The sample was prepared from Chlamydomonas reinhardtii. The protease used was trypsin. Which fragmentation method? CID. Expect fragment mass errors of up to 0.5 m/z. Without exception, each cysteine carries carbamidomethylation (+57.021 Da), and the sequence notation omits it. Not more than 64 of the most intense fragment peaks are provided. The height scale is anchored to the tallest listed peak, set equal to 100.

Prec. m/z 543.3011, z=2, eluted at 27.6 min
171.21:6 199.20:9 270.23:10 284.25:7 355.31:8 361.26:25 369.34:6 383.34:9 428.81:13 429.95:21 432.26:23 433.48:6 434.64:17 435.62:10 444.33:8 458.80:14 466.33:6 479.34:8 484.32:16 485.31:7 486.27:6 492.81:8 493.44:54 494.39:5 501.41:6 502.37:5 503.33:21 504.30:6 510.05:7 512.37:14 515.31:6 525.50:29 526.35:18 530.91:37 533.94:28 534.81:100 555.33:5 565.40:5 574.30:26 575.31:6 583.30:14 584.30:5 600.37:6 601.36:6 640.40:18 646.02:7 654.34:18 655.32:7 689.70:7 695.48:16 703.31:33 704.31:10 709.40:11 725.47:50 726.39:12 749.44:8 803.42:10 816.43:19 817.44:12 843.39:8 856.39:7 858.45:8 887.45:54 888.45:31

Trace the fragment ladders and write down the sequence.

A neutral mass of 1084.588 Da follows from the precursor at m/z 543.3011 with charge 2+.

y series, read from the C-terminus, starting from water plus a proton (19.018):
y? 361.26: +342.24 = a gap consistent with R + W
y? 432.26: +71.00 = A
y? 503.33: +71.07 = A
y? 574.30: +70.97 = A
y? 703.31: +129.01 = E
y? 816.43: +113.12 = L/I
y? 887.45: +71.02 = A
Remaining mass between the last y ion and MH+: 198.14 = a gap consistent with P + T, or V + V

b series | from N-terminus | start H+ (1.007):
b2 199.20: +198.19 = a gap consistent with P + T, or V + V
b3 270.23: +71.03 = A
b4 383.34: +113.11 = L/I
b5 512.37: +129.03 = E
b6 583.30: +70.93 = A
b7 654.34: +71.04 = A
b8 725.47: +71.13 = A
MH+ less water exceeds the last b ion by 342.11, corresponding to a gap consistent with R + W

Partial sequence: [gap 198.19]ALEAAA[gap 342.24]. Read L as L or I.

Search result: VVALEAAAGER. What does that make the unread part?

The gap of 198.19 is VV, calculated 198.137.
The gap of 342.24 is GER, calculated 342.165.
Total: 1084.588 Da calculated, 1084.588 Da from the precursor.

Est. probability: 99%
Labelled peaks:
y3: 361.26
y4: 432.26
y5: 503.33
y6: 574.30
y7: 703.31
y8: 816.43
y9: 887.45
y9++: 444.33
b2: 199.20
b3: 270.23
b4: 383.34
b5: 512.37
b6: 583.30
b7: 654.34
b8: 725.47
b6-H2O: 565.40
a2: 171.21
a4: 355.31
a5: 484.32
a6: 555.33
y5 M+1: 504.30
y6 M+1: 575.31
b6 M+1: 584.30
b7 M+1: 655.32
y7 M+1: 704.31
b8 M+1: 726.39
y8 M+1: 817.44
y9 M+1: 888.45